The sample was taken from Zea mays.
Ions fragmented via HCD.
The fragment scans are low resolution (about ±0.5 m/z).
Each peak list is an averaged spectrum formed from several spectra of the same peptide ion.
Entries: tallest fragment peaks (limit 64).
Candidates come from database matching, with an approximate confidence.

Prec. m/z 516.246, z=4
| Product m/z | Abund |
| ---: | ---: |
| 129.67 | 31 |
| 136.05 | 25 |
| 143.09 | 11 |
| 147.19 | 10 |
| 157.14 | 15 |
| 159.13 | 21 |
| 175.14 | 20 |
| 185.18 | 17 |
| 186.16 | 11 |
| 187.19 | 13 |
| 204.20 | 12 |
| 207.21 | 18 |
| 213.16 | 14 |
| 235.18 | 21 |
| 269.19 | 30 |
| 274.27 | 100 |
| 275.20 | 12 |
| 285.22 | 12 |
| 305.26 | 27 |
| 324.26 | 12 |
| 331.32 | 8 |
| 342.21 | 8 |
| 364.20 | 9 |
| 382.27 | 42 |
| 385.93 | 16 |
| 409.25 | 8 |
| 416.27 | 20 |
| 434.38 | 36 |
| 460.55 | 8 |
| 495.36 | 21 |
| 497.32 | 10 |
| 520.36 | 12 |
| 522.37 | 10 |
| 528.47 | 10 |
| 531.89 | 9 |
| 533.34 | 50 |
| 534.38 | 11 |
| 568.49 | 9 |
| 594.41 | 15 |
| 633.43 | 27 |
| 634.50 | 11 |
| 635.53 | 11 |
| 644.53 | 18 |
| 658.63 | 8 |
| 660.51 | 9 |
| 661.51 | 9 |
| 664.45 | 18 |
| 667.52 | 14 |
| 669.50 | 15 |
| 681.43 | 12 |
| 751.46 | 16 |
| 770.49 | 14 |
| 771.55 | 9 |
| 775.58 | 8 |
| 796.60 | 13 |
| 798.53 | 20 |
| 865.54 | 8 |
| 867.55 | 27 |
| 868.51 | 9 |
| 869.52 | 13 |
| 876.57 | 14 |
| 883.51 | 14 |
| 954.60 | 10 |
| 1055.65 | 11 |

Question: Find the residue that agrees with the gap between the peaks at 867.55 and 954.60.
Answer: The distance between the peaks is 87.05, which fits the residue mass of serine (S), 87.03.

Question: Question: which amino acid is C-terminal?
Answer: Arginine, R.

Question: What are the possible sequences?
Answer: SC(cam)GFHTGLFTSPHLMDVR - secure

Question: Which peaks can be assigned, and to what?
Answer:
- 157.14: y1-H2O
- 175.14: y1
- 274.27: y2
- 305.26: b3
- 385.93: y6²⁺
- 434.38: y7²⁺
- 495.36: b9-H2O²⁺
- 520.36: y4
- 528.47: y9²⁺
- 633.43: y5
- 634.50: y5 13C
- 658.63: y11²⁺
- 770.49: y6
- 771.55: y6 13C
- 867.55: y7
- 868.51: y7 13C
- 954.60: y8
- 1055.65: y9

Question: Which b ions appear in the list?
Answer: b3.

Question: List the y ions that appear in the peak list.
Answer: y1, y2, y4, y5, y6, y7, y8, y9 and y11.